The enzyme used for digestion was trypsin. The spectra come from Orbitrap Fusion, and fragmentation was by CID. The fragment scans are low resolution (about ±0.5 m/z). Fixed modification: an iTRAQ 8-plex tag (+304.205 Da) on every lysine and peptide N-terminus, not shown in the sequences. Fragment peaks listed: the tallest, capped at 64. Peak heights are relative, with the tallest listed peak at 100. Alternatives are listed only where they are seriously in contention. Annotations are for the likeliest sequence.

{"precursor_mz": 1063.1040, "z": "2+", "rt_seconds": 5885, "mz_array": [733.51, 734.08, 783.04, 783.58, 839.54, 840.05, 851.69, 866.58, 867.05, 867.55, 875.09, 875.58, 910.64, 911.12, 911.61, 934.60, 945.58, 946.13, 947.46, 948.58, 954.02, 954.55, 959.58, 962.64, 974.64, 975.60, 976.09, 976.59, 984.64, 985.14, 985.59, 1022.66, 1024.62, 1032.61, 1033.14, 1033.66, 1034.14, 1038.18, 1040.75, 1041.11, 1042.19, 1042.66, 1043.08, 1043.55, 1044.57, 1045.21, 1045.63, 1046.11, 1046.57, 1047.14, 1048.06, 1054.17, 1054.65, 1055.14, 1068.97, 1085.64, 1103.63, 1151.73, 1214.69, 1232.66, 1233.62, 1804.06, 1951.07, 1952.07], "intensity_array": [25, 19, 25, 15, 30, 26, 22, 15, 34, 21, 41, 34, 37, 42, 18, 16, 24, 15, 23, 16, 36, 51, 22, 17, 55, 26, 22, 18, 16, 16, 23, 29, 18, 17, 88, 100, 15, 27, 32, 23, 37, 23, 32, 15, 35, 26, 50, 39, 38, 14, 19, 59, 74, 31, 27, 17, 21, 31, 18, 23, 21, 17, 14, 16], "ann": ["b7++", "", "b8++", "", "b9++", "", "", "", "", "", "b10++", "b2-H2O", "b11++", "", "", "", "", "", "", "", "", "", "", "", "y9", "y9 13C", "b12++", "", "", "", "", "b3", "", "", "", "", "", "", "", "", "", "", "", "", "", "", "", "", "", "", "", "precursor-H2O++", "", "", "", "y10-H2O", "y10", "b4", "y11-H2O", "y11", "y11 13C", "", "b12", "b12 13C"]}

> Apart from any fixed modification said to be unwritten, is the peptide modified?
Modifications to report: none.

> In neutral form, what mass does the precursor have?
2124.193 Da, from (m/z − 1.00728) × 2.

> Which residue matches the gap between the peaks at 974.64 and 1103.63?
Gap: 128.99 | Match: glutamate (E) | Residue mass: 129.04

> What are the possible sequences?
KREELSNVLAAMR
Confidence in the match: 99%
Alternatives: none

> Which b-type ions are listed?
b3, b4, b7, b8, b9, b10, b11 and b12.

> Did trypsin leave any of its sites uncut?
The enzyme failed to cut after K1 and R2, giving a count of 2.

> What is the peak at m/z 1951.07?
m/z 1951.07 is assigned as b12, that is, the first 12 residues (KREELSNVLAAM), charge 1+.